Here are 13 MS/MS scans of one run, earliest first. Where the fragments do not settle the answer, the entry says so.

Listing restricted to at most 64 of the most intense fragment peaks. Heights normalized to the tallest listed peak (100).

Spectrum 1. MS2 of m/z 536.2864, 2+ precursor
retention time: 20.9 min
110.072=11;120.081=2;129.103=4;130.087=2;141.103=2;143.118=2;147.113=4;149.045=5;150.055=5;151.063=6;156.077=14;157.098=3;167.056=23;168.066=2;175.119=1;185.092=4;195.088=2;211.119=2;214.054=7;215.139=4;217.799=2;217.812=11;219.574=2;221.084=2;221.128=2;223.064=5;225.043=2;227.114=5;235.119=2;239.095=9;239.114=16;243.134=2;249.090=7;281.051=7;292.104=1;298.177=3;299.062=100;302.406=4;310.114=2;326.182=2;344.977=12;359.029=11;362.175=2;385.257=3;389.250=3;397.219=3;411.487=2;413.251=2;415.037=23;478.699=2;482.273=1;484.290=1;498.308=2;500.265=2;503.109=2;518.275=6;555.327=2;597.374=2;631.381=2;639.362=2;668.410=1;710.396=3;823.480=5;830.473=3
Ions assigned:
* 156.08 = y_1+ +H
* 227.11 = y_2+ +A
* 326.18 = y_3+ +V
* 397.22 = y_4+ +A
* 639.36 = y_5+ +K[GG]
* 710.40 = y_6+ +A
* 823.48 = y_7+ +L
* 249.09 = b_2+ +TM[Oxidation]
* 362.18 = b_3+ +L
* 185.09 = b_2-CH4SO+
* 298.18 = b_3-CH4SO+
* 110.07 = immonium H
Ranking:
1. TM[Oxidation]LAK[GG]AVAH, highly likely, 90%
Formula: C45H78N14O14S
Calculated monoisotopic mass: 1070.5543 Da
Explained intensity: 16%
Protein's organism: Homo sapiens

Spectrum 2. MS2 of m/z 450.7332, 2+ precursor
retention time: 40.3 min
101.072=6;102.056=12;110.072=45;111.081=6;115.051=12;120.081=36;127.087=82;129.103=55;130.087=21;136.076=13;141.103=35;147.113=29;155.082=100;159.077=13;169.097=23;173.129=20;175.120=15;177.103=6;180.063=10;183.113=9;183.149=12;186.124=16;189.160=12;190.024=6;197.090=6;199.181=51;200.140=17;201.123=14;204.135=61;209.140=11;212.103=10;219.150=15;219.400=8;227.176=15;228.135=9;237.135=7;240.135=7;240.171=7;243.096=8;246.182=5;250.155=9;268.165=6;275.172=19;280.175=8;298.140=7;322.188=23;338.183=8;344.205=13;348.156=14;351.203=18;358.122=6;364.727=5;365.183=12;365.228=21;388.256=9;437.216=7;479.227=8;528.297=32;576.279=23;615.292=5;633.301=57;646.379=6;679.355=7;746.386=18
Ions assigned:
* 147.11 = y_1+ +K
* 365.18 = y_2+ +W[Dioxidation]
* 479.23 = y_3+ +N
* 576.28 = y_4+ +P
* 633.30 = y_5+ +G
* 746.39 = y_6+ +L
* 155.08 = b_2+ +GP
* 268.17 = b_3+ +L
* 129.10 = y_1-H2O+
* 130.09 = y_1-NH3+
* 348.16 = y_2-NH3+
* 250.16 = b_3-H2O+
* 127.09 = a_2+
* 240.17 = a_3+
Ranking:
1. GPLGPNW[Dioxidation]K, highly likely, 90%
Formula: C41H61N11O12
Calculated monoisotopic mass: 899.4501 Da
Explained intensity: 37%

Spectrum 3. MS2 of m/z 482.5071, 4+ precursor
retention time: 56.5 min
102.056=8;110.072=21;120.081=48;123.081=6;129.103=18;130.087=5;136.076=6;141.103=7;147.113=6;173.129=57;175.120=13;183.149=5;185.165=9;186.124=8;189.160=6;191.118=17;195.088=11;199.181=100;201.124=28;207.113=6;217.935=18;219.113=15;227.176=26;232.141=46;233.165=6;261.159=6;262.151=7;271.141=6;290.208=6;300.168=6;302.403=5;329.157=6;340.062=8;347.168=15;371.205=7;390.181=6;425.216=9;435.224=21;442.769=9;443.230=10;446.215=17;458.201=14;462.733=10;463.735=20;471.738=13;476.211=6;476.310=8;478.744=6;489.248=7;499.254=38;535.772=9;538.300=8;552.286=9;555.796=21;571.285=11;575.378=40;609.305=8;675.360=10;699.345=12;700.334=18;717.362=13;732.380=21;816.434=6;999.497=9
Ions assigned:
* 175.12 = y_1+ +R
* 262.15 = y_2+ +S
* 425.22 = y_3+ +Y
* 538.30 = y_4+ +L
* 675.36 = y_5+ +H
* 732.38 = y_6+ +G
* 435.22 = y_7++ +H
* 463.74 = y_8++ +G
* 499.25 = y_9++ +A
* 555.80 = y_10++ +L
* 390.18 = b_2+ +M[Oxidation]K[GG]
* 489.25 = b_3+ +V
* 717.36 = b_5+ +VE
* 816.43 = b_6+ +V
* 699.35 = b_5-H2O+
* 700.33 = b_5-NH3+
* 102.06 = immonium E
* 110.07 = immonium H
* 136.08 = immonium Y
Ranking:
1. M[Oxidation]K[GG]VVEVLAGHGHLYSR via the M+1 peak, almost certain, 99%
Formula: C84H136N26O24S
Calculated monoisotopic mass: 1924.9942 Da
Explained intensity: 28%
Protein's organism: Homo sapiens

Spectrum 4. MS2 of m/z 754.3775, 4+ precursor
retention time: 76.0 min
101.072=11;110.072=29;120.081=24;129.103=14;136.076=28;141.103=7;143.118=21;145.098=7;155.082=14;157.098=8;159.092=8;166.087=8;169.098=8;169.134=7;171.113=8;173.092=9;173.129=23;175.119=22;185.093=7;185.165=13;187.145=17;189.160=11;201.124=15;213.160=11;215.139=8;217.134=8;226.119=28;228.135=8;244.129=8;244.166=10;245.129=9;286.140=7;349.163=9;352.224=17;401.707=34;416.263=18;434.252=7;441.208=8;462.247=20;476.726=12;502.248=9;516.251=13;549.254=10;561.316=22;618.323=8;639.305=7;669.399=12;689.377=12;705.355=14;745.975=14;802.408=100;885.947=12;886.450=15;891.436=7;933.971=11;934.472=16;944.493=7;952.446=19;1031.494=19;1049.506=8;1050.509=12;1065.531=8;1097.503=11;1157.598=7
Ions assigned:
* 175.12 = y_1+ +R
* 416.26 = y_3+ +QI
* 618.32 = y_5+ +SD
* 705.36 = y_6+ +S
* 802.41 = y_7+ +P
* 401.71 = y_7++
* 1157.60 = y_11+
* 933.97 = y_17++
* 349.16 = b_3+ +[Carbamidomethyl]-GPH
* 462.25 = b_4+ +L
* 561.32 = b_5+ +V
* 689.38 = b_6+ +Q
* 891.44 = b_8+ +SD
* 1049.51 = b_10+ +GT
* 1050.51 = b_20++
* 1031.49 = b_10-H2O+
* 516.25 = b_10-H2O++
* 434.25 = a_4+
* 157.10 = internal PS-CO
* 173.13 = internal TV-CO
* 185.09 = internal PS
* 185.17 = internal LV-CO
* 201.12 = internal TV
* 213.16 = internal LV
* 217.13 = internal PF-CO
* 228.14 = internal VQ
* 245.13 = internal PF
* 502.25 = internal PFWA
* 639.31 = internal PFWAH
* 101.07 = immonium Q
* 110.07 = immonium H
* 120.08 = immonium F
* 159.09 = immonium W
* 934.47 = y_17++ 13C
Ranking:
1. [Carbamidomethyl]-GPHLVQSDGTVPFWAHAGNAIPSSDQIR, more likely than not, 75%
2. GPH[Carbamidomethyl]LVQSDGTVPFWAHAGNAIPSSDQIR, less likely, 15%
Too few site-determining ions to place the modification firmly.
Protein's organism: Homo sapiens

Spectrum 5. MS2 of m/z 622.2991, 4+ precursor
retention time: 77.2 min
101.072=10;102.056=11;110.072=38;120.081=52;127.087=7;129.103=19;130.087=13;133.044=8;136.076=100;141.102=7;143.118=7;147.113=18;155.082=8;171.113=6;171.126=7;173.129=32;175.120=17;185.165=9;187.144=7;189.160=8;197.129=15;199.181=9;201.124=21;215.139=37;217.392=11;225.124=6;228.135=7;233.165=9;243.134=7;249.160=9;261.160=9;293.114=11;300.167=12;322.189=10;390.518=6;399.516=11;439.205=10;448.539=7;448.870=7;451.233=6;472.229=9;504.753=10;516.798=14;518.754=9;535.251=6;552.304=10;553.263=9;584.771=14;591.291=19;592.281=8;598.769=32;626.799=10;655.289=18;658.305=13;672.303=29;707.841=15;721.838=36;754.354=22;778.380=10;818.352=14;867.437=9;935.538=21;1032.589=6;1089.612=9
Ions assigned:
* 175.12 = y_1+ +R
* 322.19 = y_2+ +F
* 451.23 = y_3+ +E
* 655.29 = y_5+ +GM[Oxidation]
* 818.35 = y_6+ +Y
* 518.75 = b_9++
* 598.77 = b_10++ +C[Carbamidomethyl]
* 399.52 = b_10+++
* 672.30 = b_11++ +F
* 448.54 = b_11+++
* 721.84 = b_12++ +V
* 778.38 = b_13++ +I
* 591.29 = y_5-CH4SO+
* 754.35 = y_6-CH4SO+
* 867.44 = y_7-CH4SO+
* 141.10 = a_2+
* 101.07 = immonium Q
* 102.06 = immonium E
* 110.07 = immonium H
* 120.08 = immonium F
* 133.04 = immonium C(cam)
* 136.08 = immonium Y
* 448.87 = b_11+++ 13C
Ranking:
1. PAFRPDQSHC[Carbamidomethyl]FVILYGM[Oxidation]EFR, almost certain, 99%
Formula: C113H164N30O30S2
Calculated monoisotopic mass: 2485.1671 Da
Explained intensity: 51%
Protein's organism: Homo sapiens

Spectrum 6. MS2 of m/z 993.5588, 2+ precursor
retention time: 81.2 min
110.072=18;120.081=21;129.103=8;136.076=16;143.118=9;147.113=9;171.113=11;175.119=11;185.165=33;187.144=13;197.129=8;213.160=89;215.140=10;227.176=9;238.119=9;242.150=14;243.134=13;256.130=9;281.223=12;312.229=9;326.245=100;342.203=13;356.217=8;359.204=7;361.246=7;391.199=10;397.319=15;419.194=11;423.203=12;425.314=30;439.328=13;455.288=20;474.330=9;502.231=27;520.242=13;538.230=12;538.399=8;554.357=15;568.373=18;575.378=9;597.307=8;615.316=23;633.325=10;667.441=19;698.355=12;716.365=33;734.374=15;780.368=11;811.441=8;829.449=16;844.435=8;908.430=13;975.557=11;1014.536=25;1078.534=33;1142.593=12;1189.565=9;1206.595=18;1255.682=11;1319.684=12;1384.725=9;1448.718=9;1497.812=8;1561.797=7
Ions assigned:
* 175.12 = y_1+ +R
* 423.20 = y_3+ +M[Oxidation]T
* 538.23 = y_4+ +N[Deamidated]
* 780.37 = y_5+ +K[GG]
* 908.43 = y_6+ +Q
* 1078.53 = y_8+ +GL
* 1206.60 = y_9+ +Q
* 1319.68 = y_10+ +L
* 1448.72 = y_11+ +E
* 1561.80 = y_12+ +L
* 213.16 = b_2+ +VL
* 326.25 = b_3+ +L
* 425.31 = b_4+ +V
* 538.40 = b_5+ +L
* 667.44 = b_6+ +E
* 359.20 = y_3-CH4SO+
* 844.44 = y_6-CH4SO+
* 1014.54 = y_8-CH4SO+
* 1142.59 = y_9-CH4SO+
* 1189.57 = y_9-NH3+
* 1255.68 = y_10-CH4SO+
* 1384.73 = y_11-CH4SO+
* 1497.81 = y_12-CH4SO+
* 185.17 = a_2+
* 397.32 = a_4+
* 143.12 = internal GL-CO
* 171.11 = internal GL
* 215.14 = internal LE-CO
* 227.18 = internal LL
* 242.15 = internal LQ
* 243.13 = internal LE
* 342.20 = internal VLE
* 356.22 = internal LEL
* 439.33 = internal LLVL
* 455.29 = internal LVLE
Ranking:
1. VLLVLELQGLQK[GG]N[Deamidated]M[Oxidation]TR, less likely, 35%

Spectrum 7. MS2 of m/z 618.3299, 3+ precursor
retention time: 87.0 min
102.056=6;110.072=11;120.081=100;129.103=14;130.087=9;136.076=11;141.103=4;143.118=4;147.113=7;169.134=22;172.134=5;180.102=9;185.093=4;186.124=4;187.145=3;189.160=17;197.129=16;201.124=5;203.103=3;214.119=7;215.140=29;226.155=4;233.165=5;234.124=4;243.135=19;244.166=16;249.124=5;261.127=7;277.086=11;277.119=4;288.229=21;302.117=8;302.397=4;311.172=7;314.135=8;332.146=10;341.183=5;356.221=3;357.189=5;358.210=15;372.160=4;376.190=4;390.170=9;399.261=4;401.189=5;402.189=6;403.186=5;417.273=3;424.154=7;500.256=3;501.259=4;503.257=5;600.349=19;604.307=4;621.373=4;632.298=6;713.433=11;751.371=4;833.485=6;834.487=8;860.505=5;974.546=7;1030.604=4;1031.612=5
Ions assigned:
* 147.11 = y_1+ +K
* 244.17 = y_2+ +P
* 358.21 = y_3+ +N
* 600.35 = y_4+ +K[GG]
* 713.43 = y_5+ +L
* 860.51 = y_6+ +F
* 974.55 = y_7+ +N
* 243.14 = b_2+ +LE
* 356.22 = b_3+ +I
* 503.26 = b_4+ +M[Oxidation]
* 632.30 = b_5+ +E
* 129.10 = y_1-H2O+
* 130.09 = y_1-NH3+
* 226.16 = y_2-H2O+
* 341.18 = y_3-NH3+
* 215.14 = a_2+
* 604.31 = a_5+
* 186.12 = internal VN-CO
* 214.12 = internal VN
* 249.12 = internal EF-CO
* 261.13 = internal IM[Oxidation]
* 277.09 = internal M[Oxidation]E
* 277.12 = internal EF
* 357.19 = internal K[GG]N
* 372.16 = internal EIM[Oxidation]-H2O
* 376.19 = internal EFV
* 390.17 = internal EIM[Oxidation]
* 424.15 = internal M[Oxidation]EF
* 102.06 = immonium E
* 120.08 = immonium F
Ranking:
1. LEIM[Oxidation]EFVNFLK[GG]NPK via the M+1 peak, almost certain, 99%
Formula: C85H134N20O24S
Calculated monoisotopic mass: 1850.9601 Da
Explained intensity: 59%
Protein's organism: Homo sapiens

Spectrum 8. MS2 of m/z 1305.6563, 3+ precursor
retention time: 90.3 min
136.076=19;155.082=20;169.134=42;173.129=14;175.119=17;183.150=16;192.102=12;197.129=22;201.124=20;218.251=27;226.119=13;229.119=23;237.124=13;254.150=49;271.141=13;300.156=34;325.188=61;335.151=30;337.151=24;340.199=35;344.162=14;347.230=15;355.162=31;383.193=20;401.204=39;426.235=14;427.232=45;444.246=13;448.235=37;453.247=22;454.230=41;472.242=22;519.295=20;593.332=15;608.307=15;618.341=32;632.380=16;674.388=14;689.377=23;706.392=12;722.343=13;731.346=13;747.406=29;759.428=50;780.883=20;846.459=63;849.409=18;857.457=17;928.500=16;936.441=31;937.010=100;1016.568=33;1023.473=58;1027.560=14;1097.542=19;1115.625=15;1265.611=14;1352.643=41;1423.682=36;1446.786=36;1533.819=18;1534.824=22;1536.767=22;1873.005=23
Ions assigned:
* 175.12 = y_1+ +R
* 335.15 = y_2+ +C[Carbamidomethyl]
* 448.24 = y_3+ +L
* 618.34 = y_5+ +GL
* 689.38 = y_6+ +A
* 849.41 = y_7+ +C[Carbamidomethyl]
* 936.44 = y_8+ +S
* 1023.47 = y_9+ +S
* 1265.61 = y_10+ +K[GG]
* 1352.64 = y_11+ +S
* 1423.68 = y_12+ +A
* 1536.77 = y_13+ +L
* 401.20 = b_4+
* 472.24 = b_5+ +A
* 155.08 = b_2-H2O+
* 254.15 = b_3-H2O+
* 383.19 = b_4-H2O+
* 454.23 = b_5-H2O+
* 608.31 = b_7-H2O+
* 444.25 = a_5+
* 226.12 = internal APG
* 300.16 = internal VQ[Deamidated]A
* 355.16 = internal Q[Deamidated]APG
* 519.30 = internal PGPPGL
* 593.33 = internal PPGLLD
Ranking:
1. ATVQ[Deamidated]APGPPGLLDGTADDATTVDTLLASK[GG]SSC[Carbamidomethyl]AGLLC[Carbamidomethyl]R, more likely than not, 80%
2. ATVQAPGPPGLLDGTADDATTVDTLLASK[GG]SSC[Carbamidomethyl]AGLLC[Carbamidomethyl]R via the M+1 peak, less likely, 10%
Deamidation and a 13C precursor both add about 1 Da.
Protein's organism: Homo sapiens

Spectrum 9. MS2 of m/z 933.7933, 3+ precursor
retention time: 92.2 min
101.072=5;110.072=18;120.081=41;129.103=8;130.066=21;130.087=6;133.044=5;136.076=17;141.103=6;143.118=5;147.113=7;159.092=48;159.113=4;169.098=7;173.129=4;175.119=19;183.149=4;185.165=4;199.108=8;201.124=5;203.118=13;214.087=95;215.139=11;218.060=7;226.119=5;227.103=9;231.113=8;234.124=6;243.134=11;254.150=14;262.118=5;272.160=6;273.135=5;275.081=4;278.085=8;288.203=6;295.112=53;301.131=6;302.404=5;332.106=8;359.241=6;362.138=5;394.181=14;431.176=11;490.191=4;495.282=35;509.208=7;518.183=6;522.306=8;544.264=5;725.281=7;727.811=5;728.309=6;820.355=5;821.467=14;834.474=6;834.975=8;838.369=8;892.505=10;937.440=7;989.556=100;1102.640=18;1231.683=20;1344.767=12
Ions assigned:
* 175.12 = y_1+ +R
* 288.20 = y_2+ +L
* 359.24 = y_3+ +A
* 522.31 = y_4+ +Y
* 821.47 = y_6+ +GK[GG]
* 892.51 = y_7+ +A
* 989.56 = y_8+ +P
* 495.28 = y_8++
* 1102.64 = y_9+ +L
* 1231.68 = y_10+ +E
* 1344.77 = y_11+ +L
* 295.11 = b_2+ +FM[Oxidation]
* 394.18 = b_3+ +V
* 509.21 = b_4+ +D
* 725.28 = b_6+ +TD
* 838.37 = b_7+ +I
* 937.44 = b_8+ +V
* 231.11 = b_2-CH4SO+
* 820.36 = b_7-H2O+
* 141.10 = internal PA-CO
* 169.10 = internal PA
* 215.14 = internal LE-CO
* 218.06 = internal GC[Carbamidomethyl]
* 226.12 = internal PAG
* 243.13 = internal LE
* 273.14 = internal NW-CO
* 275.08 = internal C[Carbamidomethyl]N
* 301.13 = internal NW
* 332.11 = internal GC[Carbamidomethyl]N
* 362.14 = internal M[Oxidation]VD
* 431.18 = internal VDTD
* 518.18 = internal GC[Carbamidomethyl]NW
* 120.08 = immonium F
* 133.04 = immonium C(cam)
* 136.08 = immonium Y
* 159.09 = immonium W
Ranking:
1. FM[Oxidation]VDTDIVGC[Carbamidomethyl]NWLELPAGK[GG]YALR via the M+1 peak, highly likely, 95%
Formula: C125H192N32O37S2
Calculated monoisotopic mass: 2797.3568 Da
Explained intensity: 65%
Protein's organism: Homo sapiens

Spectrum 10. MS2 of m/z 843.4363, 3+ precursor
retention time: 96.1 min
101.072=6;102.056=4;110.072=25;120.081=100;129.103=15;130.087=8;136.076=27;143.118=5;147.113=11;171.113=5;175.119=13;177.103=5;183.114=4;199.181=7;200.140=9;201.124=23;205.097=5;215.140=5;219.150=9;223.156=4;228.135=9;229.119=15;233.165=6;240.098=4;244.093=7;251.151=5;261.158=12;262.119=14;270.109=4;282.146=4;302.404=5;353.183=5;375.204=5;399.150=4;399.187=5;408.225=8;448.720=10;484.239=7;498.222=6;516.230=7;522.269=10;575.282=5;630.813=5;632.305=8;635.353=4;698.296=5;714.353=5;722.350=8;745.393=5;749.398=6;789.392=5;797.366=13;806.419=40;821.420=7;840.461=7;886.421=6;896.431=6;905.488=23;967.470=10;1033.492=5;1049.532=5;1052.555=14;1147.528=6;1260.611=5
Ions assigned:
* 175.12 = y_1+ +R
* 575.28 = y_5+
* 722.35 = y_6+ +F
* 821.42 = y_7+ +V
* 1049.53 = y_9+ +DI
* 399.15 = b_3+ +[Carbamidomethyl]-GHM[Oxidation]
* 698.30 = b_6+ +LAD
* 797.37 = b_7+ +V
* 399.19 = b_7++
* 896.43 = b_8+ +V
* 448.72 = b_8++
* 967.47 = b_9+ +A
* 484.24 = b_9++
* 630.81 = y_11-H2O++
* 789.39 = b_15-NH3++
* 101.07 = immonium Q
* 102.06 = immonium E
* 110.07 = immonium H
* 120.08 = immonium F
Ranking:
1. [Carbamidomethyl]-GHM[Oxidation]LADVVAIIGTQDIVFGEVDR, less likely, 25%
2. GH[Carbamidomethyl]M[Oxidation]LADVVAIIGTQDIVFGEVDR, less likely, 10%
Too few site-determining ions to place the modification firmly.

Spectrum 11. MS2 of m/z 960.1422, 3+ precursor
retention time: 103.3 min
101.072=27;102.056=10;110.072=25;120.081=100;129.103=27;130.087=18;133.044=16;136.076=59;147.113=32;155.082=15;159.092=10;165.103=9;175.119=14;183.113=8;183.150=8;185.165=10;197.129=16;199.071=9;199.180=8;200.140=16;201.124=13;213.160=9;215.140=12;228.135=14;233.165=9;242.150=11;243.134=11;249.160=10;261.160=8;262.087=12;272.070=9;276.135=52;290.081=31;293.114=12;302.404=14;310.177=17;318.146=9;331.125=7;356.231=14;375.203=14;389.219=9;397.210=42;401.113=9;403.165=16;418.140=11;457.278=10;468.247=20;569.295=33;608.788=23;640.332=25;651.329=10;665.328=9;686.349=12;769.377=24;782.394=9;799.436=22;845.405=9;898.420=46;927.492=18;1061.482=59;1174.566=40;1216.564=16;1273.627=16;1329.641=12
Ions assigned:
* 147.11 = y_1+ +K
* 310.18 = y_2+ +Y
* 397.21 = y_3+ +S
* 468.25 = y_4+ +A
* 569.30 = y_5+ +T
* 640.33 = y_6+ +A
* 769.38 = y_7+ +E
* 898.42 = y_8+ +E
* 1061.48 = y_9+ +Y
* 1174.57 = y_10+ +L
* 1273.63 = y_11+ +V
* 356.23 = b_2+ +K[GG]L
* 457.28 = b_3+ +T
* 686.35 = b_5+ +DN
* 799.44 = b_6+ +I
* 927.49 = b_7+ +Q
* 1216.56 = b_9+ +C[Carbamidomethyl]E
* 608.79 = b_9++
* 1329.64 = b_10+ +I
* 665.33 = b_10++
* 129.10 = y_1-H2O+
* 130.09 = y_1-NH3+
* 185.17 = internal VL-CO
* 197.13 = internal LT-H2O
* 200.14 = internal NI-CO
* 213.16 = internal VL
* 215.14 = internal LT
* 228.14 = internal NI
* 233.17 = internal IF-CO
* 242.15 = internal IQ
* 243.13 = internal EI
* 261.16 = internal IF
* 262.09 = internal C[Carbamidomethyl]E-CO
* 272.07 = internal C[Carbamidomethyl]E-H2O
* 276.14 = internal FQ
* 290.08 = internal C[Carbamidomethyl]E
* 293.11 = internal YE
* 331.13 = internal TDN
* 375.20 = internal FQV
* 389.22 = internal IFQ
* 403.17 = internal C[Carbamidomethyl]EI
* 418.14 = internal QC[Carbamidomethyl]E
* 101.07 = immonium Q
* 102.06 = immonium E
* 120.08 = immonium F
* 133.04 = immonium C(cam)
* 136.08 = immonium Y
Ranking:
1. K[GG]LTDNIQC[Carbamidomethyl]EIFQVLYEEATASYK via the M+1 peak, almost certain, 99%
Formula: C127H197N31O43S
Calculated monoisotopic mass: 2876.3902 Da
Explained intensity: 85%
Protein's organism: Homo sapiens

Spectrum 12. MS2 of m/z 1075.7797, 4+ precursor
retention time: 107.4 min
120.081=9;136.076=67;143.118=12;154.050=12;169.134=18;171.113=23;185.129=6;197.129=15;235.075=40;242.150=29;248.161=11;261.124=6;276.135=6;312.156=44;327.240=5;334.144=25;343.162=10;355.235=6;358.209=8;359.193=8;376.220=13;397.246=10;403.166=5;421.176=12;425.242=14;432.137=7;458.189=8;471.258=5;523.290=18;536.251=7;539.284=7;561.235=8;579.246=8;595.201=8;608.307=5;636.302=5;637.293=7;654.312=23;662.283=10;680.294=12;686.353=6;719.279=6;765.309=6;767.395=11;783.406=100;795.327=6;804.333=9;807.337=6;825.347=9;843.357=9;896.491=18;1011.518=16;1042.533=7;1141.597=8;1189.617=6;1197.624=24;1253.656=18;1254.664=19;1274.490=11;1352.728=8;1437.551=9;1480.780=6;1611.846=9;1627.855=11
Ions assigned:
* 248.16 = y_2+ +TK
* 376.22 = y_3+ +Q
* 523.29 = y_4+ +F
* 686.35 = y_5+ +Y
* 783.41 = y_6+ +P
* 896.49 = y_7+ +I
* 1011.52 = y_8+ +D
* 1253.66 = y_9+ +K[GG]
* 1352.73 = y_10+ +V
* 1480.78 = y_11+ +Q
* 1627.86 = y_12+ +F
* 1197.62 = y_19++
* 235.08 = b_2+ +SM[Oxidation]
* 334.14 = b_3+ +V
* 421.18 = b_4+ +S
* 579.25 = b_6+ +SA
* 680.29 = b_7+ +T
* 843.36 = b_8+ +Y
* 1274.49 = b_13+
* 1437.55 = b_14+ +Y
* 358.21 = y_3-H2O+
* 359.19 = y_3-NH3+
* 403.17 = b_4-H2O+
* 561.24 = b_6-H2O+
* 662.28 = b_7-H2O+
* 825.35 = b_8-H2O+
* 143.12 = internal IG-CO
* 169.13 = internal PV-CO
* 171.11 = internal IG
* 185.13 = internal LA
* 197.13 = internal PV
* 242.15 = internal GLA
* 261.12 = internal PY
* 276.14 = internal FQ
* 312.16 = internal PVD
* 343.16 = internal DIN
* 355.24 = internal IGLA
* 425.24 = internal LPVD
* 458.19 = internal DIND
* 471.26 = internal K[GG]DI
* 536.25 = internal PYFQ
* 539.28 = internal PVDIN
* 654.31 = internal PVDIND
* 120.08 = immonium F
* 136.08 = immonium Y
* 1254.66 = y_9+ 13C
Ranking:
1. SM[Oxidation]VSSATYGGSDDYIGLALPVDINDIFQVK[GG]DIPYFQTK via the M+2 peak, highly likely, 95%
Formula: C193H293N45O64S
Calculated monoisotopic mass: 4297.0777 Da
Explained intensity: 85%
Protein's organism: Homo sapiens

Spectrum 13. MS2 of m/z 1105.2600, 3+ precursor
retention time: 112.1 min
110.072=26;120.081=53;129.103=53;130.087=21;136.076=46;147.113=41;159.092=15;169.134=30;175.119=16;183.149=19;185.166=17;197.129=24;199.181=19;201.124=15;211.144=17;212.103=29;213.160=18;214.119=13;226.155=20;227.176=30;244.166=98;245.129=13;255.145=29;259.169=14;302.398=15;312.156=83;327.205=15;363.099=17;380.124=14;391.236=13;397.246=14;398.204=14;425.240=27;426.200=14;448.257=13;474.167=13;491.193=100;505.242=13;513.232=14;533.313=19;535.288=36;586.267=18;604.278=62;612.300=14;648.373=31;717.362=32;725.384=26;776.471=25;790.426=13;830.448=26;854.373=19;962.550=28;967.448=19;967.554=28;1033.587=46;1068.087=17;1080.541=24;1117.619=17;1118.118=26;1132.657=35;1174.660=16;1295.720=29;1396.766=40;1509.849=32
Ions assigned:
* 147.11 = y_1+ +K
* 244.17 = y_2+ +P
* 391.24 = y_3+ +F
* 448.26 = y_4+ +G
* 535.29 = y_5+ +S
* 648.37 = y_6+ +I
* 776.47 = y_7+ +K
* 962.55 = y_8+ +W
* 1033.59 = y_9+ +A
* 1132.66 = y_10+ +V
* 1295.72 = y_11+ +Y
* 1396.77 = y_12+ +T
* 1509.85 = y_13+ +L
* 967.55 = y_17++
* 1068.09 = y_19++ +SN
* 1117.62 = y_20++ +V
* 854.37 = b_7+
* 1080.54 = b_9+ +LI
* 129.10 = y_1-H2O+
* 130.09 = y_1-NH3+
* 226.16 = y_2-H2O+
* 169.13 = internal PV-CO
* 185.17 = internal IV-CO
* 197.13 = internal PV
* 199.18 = internal LL-CO
* 201.12 = internal IS
* 212.10 = internal PN
* 213.16 = internal IV
* 227.18 = internal LL
* 245.13 = internal FP
* 312.16 = internal PVD
* 363.10 = internal PNC[Trioxidation]
* 398.20 = internal VSNP
* 425.24 = internal PVDI
* 426.20 = internal NPVD
* 491.19 = internal PNC[Trioxidation]K
* 604.28 = internal PNC[Trioxidation]KL
* 717.36 = internal PNC[Trioxidation]KLL
* 120.08 = immonium F
* 136.08 = immonium Y
* 159.09 = immonium W
* 1118.12 = y_20++ 13C
Ranking:
1. YSPNC[Trioxidation]KLLIVSNPVDILTYVAWKISGFPK, more likely than not, 75%

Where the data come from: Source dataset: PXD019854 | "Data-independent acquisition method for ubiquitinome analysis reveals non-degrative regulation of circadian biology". The sample was prepared from Homo sapiens. Recorded for this sample: strain: U2OS; material: cells; treatment: MG132 (proteasome inhibitor); dose: 10 µM; time: 4 h; medium: DMEM with 10% fetal bovine serum; extract: diGly (K-ε-GG) antibody enrichment; fraction: pool P1. Proteolysis was carried out with trypsin. MS instrument: Q Exactive | fragmentation: HCD.